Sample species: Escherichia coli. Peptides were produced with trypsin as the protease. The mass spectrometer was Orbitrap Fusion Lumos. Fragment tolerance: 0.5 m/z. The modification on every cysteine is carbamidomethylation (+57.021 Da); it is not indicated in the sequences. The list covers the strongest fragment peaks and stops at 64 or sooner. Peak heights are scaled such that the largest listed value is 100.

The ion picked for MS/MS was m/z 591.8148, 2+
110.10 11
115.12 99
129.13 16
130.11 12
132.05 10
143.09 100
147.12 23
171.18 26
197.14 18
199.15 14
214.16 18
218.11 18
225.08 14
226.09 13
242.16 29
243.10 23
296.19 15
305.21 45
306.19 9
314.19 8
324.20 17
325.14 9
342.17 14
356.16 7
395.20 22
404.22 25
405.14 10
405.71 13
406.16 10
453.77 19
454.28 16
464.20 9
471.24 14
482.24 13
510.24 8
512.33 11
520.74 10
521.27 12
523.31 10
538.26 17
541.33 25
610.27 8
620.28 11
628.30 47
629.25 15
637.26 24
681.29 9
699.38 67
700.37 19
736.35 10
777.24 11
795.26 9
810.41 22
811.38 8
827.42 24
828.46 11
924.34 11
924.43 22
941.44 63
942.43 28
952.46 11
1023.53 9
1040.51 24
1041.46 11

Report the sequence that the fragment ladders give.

A neutral mass of 1181.615 Da follows from the precursor at m/z 591.8148 with charge 2+.

The y-ion series, read from the C-terminus, with a start of 19.018 (water plus a proton):
y1 147.12: +128.10 = K/Q
y2 218.11: +70.99 = A
y3 305.21: +87.10 = S
y4 404.22: +99.01 = V
y5 541.33: +137.11 = H
y6 628.30: +86.97 = S
y7 699.38: +71.08 = A
y8 827.42: +128.04 = K/Q
y9 941.44: +114.02 = N
y10 1040.51: +99.07 = V
Gap between the last y ion and the whole peptide (MH+): 142.11 = possibly A + A

With a proton (1.007) as the starting point, the b ladder from the N-terminus reads:
b ion 143.09: +142.08 = possibly A + A
b ion 242.16: +99.07 = V
b ion 356.16: +114.00 = N

So far the sequence reads [gap 142.08]VN(K/Q)ASHVSA(K/Q), with masses in place of the unread parts.

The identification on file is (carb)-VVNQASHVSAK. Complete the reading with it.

142.08 = (carb)-V (calculated 142.074)
The peptide's calculated mass is 1181.615 Da.

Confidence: probable, 90%
Ions assigned:
- 147.12: y1
- 218.11: y2
- 305.21: y3
- 404.22: y4
- 541.33: y5
- 628.30: y6
- 699.38: y7
- 827.42: y8
- 941.44: y9
- 471.24: y9 2+
- 1040.51: y10
- 520.74: y10 2+
- 143.09: b1
- 242.16: b2
- 356.16: b3
- 129.13: y1-H2O
- 523.31: y5-H2O
- 610.27: y6-H2O
- 810.41: y8-NH3
- 924.43: y9-NH3
- 1023.53: y10-NH3
- 538.26: b5-NH3
- 115.12: a1
- 214.16: a2
- 110.10: immonium H
- 405.14: y4 13C
- 629.25: y6 13C
- 700.37: y7 13C
- 811.38: y8-NH3 13C
- 828.46: y8 13C
- 942.43: y9 13C
- 1041.46: y10 13C